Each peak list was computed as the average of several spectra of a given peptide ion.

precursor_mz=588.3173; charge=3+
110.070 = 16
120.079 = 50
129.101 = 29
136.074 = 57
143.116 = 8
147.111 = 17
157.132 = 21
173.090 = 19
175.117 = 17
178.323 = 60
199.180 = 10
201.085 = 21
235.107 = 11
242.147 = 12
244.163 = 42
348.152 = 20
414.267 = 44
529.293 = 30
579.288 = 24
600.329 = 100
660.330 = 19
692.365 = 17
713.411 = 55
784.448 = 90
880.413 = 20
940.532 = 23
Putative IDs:
1. AEFLQAYGVAIADGPLK (0.99)
Calculated monoisotopic mass: 1761.9301 Da; Cleavages seen: 11 of 16; Organism: Escherichia coli
Peak identities:
immonium F 120.08
y1-H2O 129.10
immonium Y 136.07
y1 147.11
a2 173.09
b2 201.09
AY internal 235.11
LQ internal 242.15
b3 348.15
y4 414.27
y5 529.29
y6 600.33
b6 660.33
y7 713.41
y8 784.45
b8 880.41
y10 940.53

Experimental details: Derived from Escherichia coli. Fragmentation type: HCD.